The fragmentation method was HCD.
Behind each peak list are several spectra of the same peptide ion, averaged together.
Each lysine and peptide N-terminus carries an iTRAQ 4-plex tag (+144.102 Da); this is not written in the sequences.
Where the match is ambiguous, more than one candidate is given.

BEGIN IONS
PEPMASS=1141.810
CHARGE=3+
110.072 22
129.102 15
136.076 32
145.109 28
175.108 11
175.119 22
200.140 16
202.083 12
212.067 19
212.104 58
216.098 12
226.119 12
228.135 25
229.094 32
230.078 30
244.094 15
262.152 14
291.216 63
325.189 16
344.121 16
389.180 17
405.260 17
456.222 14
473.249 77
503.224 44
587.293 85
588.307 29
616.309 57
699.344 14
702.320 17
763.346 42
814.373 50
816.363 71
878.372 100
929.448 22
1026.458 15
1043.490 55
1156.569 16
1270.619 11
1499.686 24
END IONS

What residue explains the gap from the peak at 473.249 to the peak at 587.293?
The two peaks differ by 114.044; this matches asparagine (N), residue mass 114.043.

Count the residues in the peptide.
28 amino acid residues.

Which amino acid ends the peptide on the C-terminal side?
R, that is, arginine.

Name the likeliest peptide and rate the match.
EDNIM(+15.99)DPDNS(+79.97)DNPNINDNLNINDNPNSR
Match probability: 99%

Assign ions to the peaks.
  145.109 cleaved tag
  175.119 y1
  200.140 internal NI-CO
  202.083 internal NS
  212.104 internal NP
  228.135 internal NI
  230.078 internal DN
  262.152 y2
  325.189 internal PNI
  344.121 internal NDN
  389.180 b2
  456.222 y4-NH3
  473.249 y4
  503.224 b3
  587.293 y5
  588.307 a4
  616.309 b4
  699.344 b5-CH4SO
  702.320 y6
  763.346 b5
  814.373 b6-CH4SO
  816.363 y7
  878.372 b6
  929.448 y8
  1026.458 y9-NH3
  1043.490 y9
  1156.569 y10
  1270.619 y11
  1499.686 y13